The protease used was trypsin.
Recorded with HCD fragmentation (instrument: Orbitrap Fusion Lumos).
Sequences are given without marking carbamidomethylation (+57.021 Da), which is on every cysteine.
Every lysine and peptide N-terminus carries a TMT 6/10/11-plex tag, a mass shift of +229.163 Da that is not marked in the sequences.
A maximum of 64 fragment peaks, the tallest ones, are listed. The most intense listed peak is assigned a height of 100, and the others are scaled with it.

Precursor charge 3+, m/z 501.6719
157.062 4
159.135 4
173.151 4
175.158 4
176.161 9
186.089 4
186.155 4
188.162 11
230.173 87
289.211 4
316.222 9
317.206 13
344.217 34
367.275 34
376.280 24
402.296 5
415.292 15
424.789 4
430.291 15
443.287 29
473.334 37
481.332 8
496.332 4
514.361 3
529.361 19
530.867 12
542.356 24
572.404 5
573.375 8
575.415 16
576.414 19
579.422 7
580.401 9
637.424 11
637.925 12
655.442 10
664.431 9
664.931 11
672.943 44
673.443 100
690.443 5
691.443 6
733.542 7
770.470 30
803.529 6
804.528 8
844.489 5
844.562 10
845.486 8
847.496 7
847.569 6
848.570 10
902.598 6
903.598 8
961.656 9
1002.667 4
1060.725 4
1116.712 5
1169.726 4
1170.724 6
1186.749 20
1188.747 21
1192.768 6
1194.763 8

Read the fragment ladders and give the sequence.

The precursor appears at m/z 501.6719 with charge 3+; its neutral mass is 1501.994 Da.

y series, reading in from the C-terminus, initial value water plus a proton (19.018):
y1 376.280: +357.262 = K(+229.16)
y2 733.542: +357.262 = K(+229.16)
y3 848.570: +115.028 = D
y4 961.656: +113.086 = L/I
y5 1060.725: +99.069 = V
MH+ minus the last y ion: 442.28 = perhaps G + R, or N + V, after taking off the terminal +229.16 (order unknown)

The b series is read from the N-terminus and starts from a proton (1.007):
b1 344.217: +343.210 = N with the terminal +229.16
b2 443.287: +99.070 = V
b3 542.356: +99.069 = V
b4 655.442: +113.086 = L/I
b5 770.470: +115.028 = D
From the final b ion to the whole peptide (MH+ minus water): 714.52 = a mass that would fit K(+229.16) + K(+229.16)

So the match is NVVLDKK, and its mass works out to 1501.980 Da. Telling L from I takes more than these masses.

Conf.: 99%
Annotation:
whole tag 230.173
a1 316.222
b1 344.217
y2^2 367.275
y1 376.280
a2 415.292
y3^2 424.789
b2 443.287
y4^2 481.332
a3 514.361
y5^2 530.867
b3 542.356
y6^2 580.401
b4 655.442
y2 733.542
b5 770.470
y3 848.570
y4 961.656
y5 1060.725